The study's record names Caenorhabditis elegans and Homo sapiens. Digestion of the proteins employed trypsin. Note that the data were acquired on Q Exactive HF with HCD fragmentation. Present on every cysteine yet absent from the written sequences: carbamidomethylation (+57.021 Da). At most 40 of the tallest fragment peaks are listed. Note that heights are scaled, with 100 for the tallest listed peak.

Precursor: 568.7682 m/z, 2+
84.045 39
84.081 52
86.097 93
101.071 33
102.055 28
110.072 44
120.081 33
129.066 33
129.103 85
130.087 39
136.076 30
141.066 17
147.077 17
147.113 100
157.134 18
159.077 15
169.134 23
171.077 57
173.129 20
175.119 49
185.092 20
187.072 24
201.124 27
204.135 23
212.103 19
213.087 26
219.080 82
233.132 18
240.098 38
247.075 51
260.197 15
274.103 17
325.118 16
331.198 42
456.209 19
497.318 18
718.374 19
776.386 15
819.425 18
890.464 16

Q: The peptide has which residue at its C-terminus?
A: Residue: lysine (K).

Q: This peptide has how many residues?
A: A total of 11 residues.

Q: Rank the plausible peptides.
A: DMATSGEQLGK
Posterior probability: 99%

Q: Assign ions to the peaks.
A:
- immonium E-H2O, 84.045
- immonium K-NH3, 84.081
- immonium L/I, 86.097
- immonium Q, 101.071
- immonium E, 102.055
- y1-H2O, 129.103
- y1-NH3, 130.087
- y1, 147.113
- y2, 204.135
- a2, 219.080
- b2, 247.075
- int SGE, 274.103
- y7, 718.374
- y8, 819.425
- y9, 890.464

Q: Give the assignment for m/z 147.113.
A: m/z: 147.113 | Ion: y1 | Description: the last residue (K), charge 1+

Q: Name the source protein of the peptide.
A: PX domain-containing protein (snx-1, Q9GYJ9, Caenorhabditis elegans), residues 286 to 296.

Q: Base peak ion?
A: The ion observed at m/z 147.113 is y1. It represents the last residue (K), charge 1+.